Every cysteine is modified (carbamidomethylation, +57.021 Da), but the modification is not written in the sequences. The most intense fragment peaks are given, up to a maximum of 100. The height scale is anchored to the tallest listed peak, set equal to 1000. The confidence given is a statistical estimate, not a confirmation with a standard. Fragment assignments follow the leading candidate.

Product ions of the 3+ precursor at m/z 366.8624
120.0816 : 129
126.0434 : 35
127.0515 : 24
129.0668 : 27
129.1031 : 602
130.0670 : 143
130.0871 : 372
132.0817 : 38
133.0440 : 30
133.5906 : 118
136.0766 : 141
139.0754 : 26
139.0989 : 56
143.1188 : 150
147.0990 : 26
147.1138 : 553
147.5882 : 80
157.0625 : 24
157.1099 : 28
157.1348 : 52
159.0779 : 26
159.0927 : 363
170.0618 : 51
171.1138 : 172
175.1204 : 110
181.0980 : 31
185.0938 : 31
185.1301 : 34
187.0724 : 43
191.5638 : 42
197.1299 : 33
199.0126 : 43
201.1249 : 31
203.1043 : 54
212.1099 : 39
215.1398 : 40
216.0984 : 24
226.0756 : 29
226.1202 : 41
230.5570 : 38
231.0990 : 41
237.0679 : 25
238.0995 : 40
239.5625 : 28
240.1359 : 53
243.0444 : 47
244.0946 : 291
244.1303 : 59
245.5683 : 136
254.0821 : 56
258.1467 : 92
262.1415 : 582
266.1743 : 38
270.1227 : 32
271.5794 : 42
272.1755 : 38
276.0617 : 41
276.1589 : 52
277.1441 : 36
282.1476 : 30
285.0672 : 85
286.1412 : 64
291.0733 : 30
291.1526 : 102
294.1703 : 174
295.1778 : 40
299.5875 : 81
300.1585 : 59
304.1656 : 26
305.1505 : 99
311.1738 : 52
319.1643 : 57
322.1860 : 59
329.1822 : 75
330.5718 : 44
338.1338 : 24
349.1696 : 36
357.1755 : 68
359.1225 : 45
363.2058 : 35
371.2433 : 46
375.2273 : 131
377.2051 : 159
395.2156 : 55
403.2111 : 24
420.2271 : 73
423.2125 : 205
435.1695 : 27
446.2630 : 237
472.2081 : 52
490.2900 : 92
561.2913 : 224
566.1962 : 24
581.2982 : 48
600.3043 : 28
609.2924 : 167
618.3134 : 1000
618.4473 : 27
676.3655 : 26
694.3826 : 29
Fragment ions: 129.1031 = y1-H2O, 130.0670 = y2-NH3(2+), 130.0871 = y1-NH3, 139.0754 = b2-NH3(2+), 147.1138 = y1, 147.5882 = b2(2+), 159.0927 = Imm-W, 203.1043 = b3-H2O(2+), 212.1099 = b3(2+), 258.1467 = y2-H2O, 266.1743 = a2, 276.1589 = y2, 277.1441 = b2-NH3, 294.1703 = b2, 305.1505 = b4(2+), 377.2051 = y3, 395.2156 = a3, 403.2111 = y6(2+), 423.2125 = b3, 490.2900 = y4, 581.2982 = a4, 609.2924 = b4, 676.3655 = y5
Suggested sequence: RHEWITEK - firm
Modifications: none
Precursor error: +3.3 ppm
Share of listed intensity explained: 36%
Bonds covered: 6 of 7
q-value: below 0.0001
Species: Bombyx mori

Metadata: The specimen is from Bombyx mori. Experimental condition: material: whole animal; time: egg, freshly laid (white); stage: egg. Digested with trypsin. How were the spectra acquired? On Orbitrap Exploris 480, using HCD.